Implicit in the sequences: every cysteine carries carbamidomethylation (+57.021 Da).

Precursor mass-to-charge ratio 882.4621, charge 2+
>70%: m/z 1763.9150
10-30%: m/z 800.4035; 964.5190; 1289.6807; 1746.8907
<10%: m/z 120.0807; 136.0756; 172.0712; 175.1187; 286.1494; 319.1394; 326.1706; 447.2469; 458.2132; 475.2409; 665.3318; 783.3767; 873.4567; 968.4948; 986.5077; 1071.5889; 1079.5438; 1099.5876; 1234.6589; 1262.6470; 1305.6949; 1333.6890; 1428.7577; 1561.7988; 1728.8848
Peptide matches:
1) NGFRPLDVSLYAQQR 0.99
Mods: none | Molecular formula: C78H122N24O23 | Precursor error: -1.0 ppm | Cleavages seen: 10 of 14 | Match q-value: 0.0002 | Observed mass: 1762.910 Da | Residues the ladder does not order: N1-G2, P5-L6, V8-S9
Fragment assignments:
1763.9150 → precursor
1289.6807 → y11
964.5190 → y8
800.4035 → b7
475.2409 → b4
175.1187 → y1
1099.5876 → b10
286.1494 → y2-NH3
1428.7577 → y12-NH3
986.5077 → b9
1079.5438 → y9
1262.6470 → b11
319.1394 → b3
873.4567 → precursor-H2O^2
1234.6589 → a11
136.0756 → imm Y
1305.6949 → a12
1071.5889 → a10
120.0807 → imm F
1333.6890 → b12
172.0712 → b2
458.2132 → b4-NH3
783.3767 → b7-NH3
326.1706 → int. PLD
447.2469 → a4
968.4948 → b9-H2O
665.3318 → y5

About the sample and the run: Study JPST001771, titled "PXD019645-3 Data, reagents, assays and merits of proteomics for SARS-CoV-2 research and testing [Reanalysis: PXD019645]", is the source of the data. Recorded for this sample: material: cells. Protease for the digest: trypsin. Data acquired on Orbitrap Fusion Lumos.